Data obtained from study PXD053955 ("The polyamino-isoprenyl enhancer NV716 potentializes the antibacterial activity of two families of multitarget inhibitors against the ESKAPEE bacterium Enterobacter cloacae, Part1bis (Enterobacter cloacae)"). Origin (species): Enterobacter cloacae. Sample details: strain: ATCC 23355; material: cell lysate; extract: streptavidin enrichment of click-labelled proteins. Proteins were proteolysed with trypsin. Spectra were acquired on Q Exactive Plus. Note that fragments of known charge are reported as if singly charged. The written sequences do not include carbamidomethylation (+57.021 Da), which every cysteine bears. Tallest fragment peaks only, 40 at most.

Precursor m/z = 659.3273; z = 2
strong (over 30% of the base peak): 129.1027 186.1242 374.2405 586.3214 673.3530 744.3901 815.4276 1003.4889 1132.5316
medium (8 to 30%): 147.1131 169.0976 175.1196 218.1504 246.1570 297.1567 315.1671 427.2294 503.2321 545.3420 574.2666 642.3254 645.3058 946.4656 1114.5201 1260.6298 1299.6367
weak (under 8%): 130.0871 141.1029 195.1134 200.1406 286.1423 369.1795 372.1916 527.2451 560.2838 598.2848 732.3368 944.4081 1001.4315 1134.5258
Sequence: GKEGMAASPDGVAK
Reliability: very high, 99%
PTMs: none | Elemental formula: C54H92N16O20S | Monoisotopic mass: 1316.6395 Da | Matched intensity: 86% | Bond coverage: 12 of 13 | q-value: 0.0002
Labelled peaks: 129.1027 is y1-18, 815.4276 is y9, 1003.4889 is y11, 186.1242 is b2, 1132.5316 is y12, 586.3214 is y6, 744.3901 is y8, 673.3530 is y7, 374.2405 is y4, 218.1504 is y2, 315.1671 is b3, 297.1567 is b3-18, 946.4656 is y10, 147.1131 is y1, 1260.6298 is y13, 1114.5201 is y12-18, 503.2321 is b5, 574.2666 is b6, 169.0976 is b2-17, 645.3058 is b7, 130.0871 is y1-17, 369.1795 is internal PDGV, 944.4081 is b10, 732.3368 is b8, 1001.4315 is b11, 200.1406 is y2-18, 372.1916 is b4